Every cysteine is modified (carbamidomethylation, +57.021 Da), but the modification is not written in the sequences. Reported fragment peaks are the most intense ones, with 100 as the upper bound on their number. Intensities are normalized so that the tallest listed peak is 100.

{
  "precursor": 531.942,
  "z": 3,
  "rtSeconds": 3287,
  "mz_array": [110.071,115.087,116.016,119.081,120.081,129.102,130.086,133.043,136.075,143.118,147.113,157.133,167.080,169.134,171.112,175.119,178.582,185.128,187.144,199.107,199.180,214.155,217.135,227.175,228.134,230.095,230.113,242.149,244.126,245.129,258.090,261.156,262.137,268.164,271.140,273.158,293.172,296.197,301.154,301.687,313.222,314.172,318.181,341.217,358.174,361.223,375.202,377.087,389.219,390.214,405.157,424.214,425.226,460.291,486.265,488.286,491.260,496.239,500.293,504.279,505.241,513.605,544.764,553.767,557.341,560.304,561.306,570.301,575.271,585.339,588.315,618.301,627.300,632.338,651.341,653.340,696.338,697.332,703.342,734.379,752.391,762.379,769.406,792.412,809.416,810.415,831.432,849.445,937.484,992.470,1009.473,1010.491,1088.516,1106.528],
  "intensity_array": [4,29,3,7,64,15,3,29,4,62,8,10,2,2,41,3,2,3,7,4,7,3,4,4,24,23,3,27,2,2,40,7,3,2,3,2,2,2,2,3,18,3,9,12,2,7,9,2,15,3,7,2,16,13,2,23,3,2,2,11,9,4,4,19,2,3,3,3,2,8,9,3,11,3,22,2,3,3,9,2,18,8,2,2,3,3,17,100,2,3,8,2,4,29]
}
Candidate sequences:
1. VAGIFPCPTFK[GG]DK 99%
PTMs: a diglycine remnant of ubiquitin on K11 | Elemental formula: C73H112N18O20S | Monoisotopic mass: 1592.8021 Da | Explained intensity: 80% | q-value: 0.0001 | From protein: Putative lipid scramblase CLPTM1 (Clptm1, Q8VBZ3) | Protein positions: 448-460 | Species: Mus musculus | Precursor neutral mass: 1592.804 Da
Peak labels: immonium F (120.081), y1-H2O (129.102), y1-NH3 (130.086), immonium C(cam) (133.043), a2 (143.118), y1 (147.113), b2 (171.112), internal PT (199.107), internal FP-CO (217.135), b3 (228.134), internal PC-CO (230.095), internal AGI (242.149), y2-H2O (244.126), internal FP (245.129), internal PC (258.090), y2 (262.137), a4 (313.222), internal GIF (318.181), b4 (341.217), internal K[GG]D (358.174), internal AGIF (389.219), internal FK[GG] (390.214), internal FPC (405.157), y6^2 (425.226), a5 (460.291), y3-H2O (486.265), b5 (488.286), internal TFK[GG] (491.260), y7-H2O^2 (496.239), y3 (504.279), y7^2 (505.241), y8-H2O^2 (544.764), y8^2 (553.767), a6 (557.341), b6 (585.339), internal PTFK[GG] (588.315), y9-H2O^2 (618.301), y9^2 (627.300), y4 (651.341), y11-H2O^2 (703.342), y5-H2O (734.379), y5 (752.391), y6-H2O (831.432), y6 (849.445), y7 (1009.473), y8-H2O (1088.516), y8 (1106.528)

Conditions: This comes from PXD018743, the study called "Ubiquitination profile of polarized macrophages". Sample source (organism): Mus musculus. Sample conditions: material: macrophages; treatment: interleukin-4; extract: K-ε-GG ubiquitin remnant peptide enrichment. The proteins underwent trypsin digestion. Peptides were fragmented with HCD and the spectra were recorded on Q Exactive.